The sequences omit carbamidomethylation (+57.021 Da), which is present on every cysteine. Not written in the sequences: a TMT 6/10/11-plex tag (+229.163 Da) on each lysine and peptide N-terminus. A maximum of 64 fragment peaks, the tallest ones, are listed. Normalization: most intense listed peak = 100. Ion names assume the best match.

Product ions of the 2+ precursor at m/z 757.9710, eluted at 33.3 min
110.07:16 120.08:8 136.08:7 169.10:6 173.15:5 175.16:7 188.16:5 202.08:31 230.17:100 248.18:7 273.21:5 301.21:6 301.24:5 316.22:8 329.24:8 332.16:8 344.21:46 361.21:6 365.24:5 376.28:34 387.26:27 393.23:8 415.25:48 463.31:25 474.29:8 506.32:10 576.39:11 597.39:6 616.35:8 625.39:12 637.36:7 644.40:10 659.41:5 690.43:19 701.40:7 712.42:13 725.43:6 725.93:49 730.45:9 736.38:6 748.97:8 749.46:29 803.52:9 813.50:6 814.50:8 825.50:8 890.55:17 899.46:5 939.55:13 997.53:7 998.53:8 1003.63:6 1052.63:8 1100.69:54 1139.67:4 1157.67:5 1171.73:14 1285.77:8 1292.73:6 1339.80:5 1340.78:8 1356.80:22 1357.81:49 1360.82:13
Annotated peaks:
ion	m/z
whole tag	230.17
y8+	1100.69
b2+	415.25
b1+	344.21
y1+	376.28
parent-NH3++	749.46
a2+	387.26
y2+	463.31
y4+	690.43
y6+	890.55
y9+	1171.73
b7+	939.55
b5+	712.42
b4+	625.39
y3+	576.39
y5+	803.52
b6+	825.50
parent-H2O++	748.97
b8+	1052.63
a1+	316.22
int. AP	169.10
a4+	597.39
y7+	1003.63
b9+	1139.67
Proposed sequence: NAPLSLNLSK
Match confidence: very high
PTMs: only the fixed ones | Monoisotopic mass: 1513.9234 Da | Precursor error: +2.7 ppm | Share of listed intensity explained: 56% | Bond coverage: 9 of 9 | Precursor neutral mass: 1513.927 Da

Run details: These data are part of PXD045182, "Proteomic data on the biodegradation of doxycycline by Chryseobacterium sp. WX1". The sample analysed here came from Chryseobacterium sp. P567. Conditions of this sample: strain: WX1; material: cells; time: 24 h; medium: doxycycline degradation medium. Proteolytic enzyme: trypsin. The measurements used Orbitrap Exploris 480 as the mass spectrometer and HCD for fragmentation.